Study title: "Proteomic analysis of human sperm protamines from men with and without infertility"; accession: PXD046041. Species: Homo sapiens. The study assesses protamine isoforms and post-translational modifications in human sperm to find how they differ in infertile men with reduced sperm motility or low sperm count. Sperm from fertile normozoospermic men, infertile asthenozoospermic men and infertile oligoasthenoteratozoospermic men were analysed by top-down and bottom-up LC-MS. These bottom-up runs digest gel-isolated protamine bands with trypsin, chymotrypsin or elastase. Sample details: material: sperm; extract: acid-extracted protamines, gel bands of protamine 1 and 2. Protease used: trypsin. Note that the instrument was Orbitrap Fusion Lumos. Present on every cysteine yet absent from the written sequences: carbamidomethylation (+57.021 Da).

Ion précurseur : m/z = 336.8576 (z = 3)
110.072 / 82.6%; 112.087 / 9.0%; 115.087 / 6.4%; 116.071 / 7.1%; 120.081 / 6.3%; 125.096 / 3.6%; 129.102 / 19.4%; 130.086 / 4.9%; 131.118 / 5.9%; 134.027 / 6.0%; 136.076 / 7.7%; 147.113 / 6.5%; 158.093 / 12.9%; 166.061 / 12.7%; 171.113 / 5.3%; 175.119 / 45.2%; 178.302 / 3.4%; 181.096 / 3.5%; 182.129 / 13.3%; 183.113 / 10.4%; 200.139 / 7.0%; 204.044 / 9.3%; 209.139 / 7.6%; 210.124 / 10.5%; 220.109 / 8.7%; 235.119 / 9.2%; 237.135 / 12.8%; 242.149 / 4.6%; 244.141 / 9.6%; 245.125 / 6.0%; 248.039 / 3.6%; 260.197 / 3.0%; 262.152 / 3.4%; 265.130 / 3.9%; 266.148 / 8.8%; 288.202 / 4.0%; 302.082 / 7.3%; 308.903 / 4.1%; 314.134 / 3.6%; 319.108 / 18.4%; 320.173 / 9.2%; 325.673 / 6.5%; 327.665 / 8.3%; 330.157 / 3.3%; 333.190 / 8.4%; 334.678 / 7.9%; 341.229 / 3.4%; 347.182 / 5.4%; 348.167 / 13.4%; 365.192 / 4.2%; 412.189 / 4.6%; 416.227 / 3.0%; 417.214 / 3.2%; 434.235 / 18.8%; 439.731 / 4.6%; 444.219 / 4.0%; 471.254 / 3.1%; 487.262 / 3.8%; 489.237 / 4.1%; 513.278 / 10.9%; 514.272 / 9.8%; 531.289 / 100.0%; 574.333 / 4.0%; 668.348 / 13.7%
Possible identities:
#1 IQVHPTASR (99%)
Monoisotopic mass: 1007.5512 Da
Mass error: -0.3 ppm
Explained intensity: 58%
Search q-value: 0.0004
Source protein: IQ domain-containing protein N (IQCN, Q9H0B3)
Protein's organism: Homo sapiens
Observed mass: 1007.551 Da
Order not fixed by the main ion series: I1-Q2
Peaks accounted for:
mz,ion
531.289,y5
110.072,Imm-H
175.119,y1
434.235,y4
668.348,y6
158.093,y1-NH3
237.135,internal VH
513.278,y5-H2O
244.141,y2-H2O
235.119,internal HP
112.087,Imm-R-NH3
266.148,y5^2
333.190,y3
334.678,y6^2
209.139,internal VH-CO
325.673,y6-H2O^2
245.125,y2-NH3
439.731,y8-NH3^2
242.149,b2
365.192,internal QVH
262.152,y2
417.214,y4-NH3
416.227,y4-H2O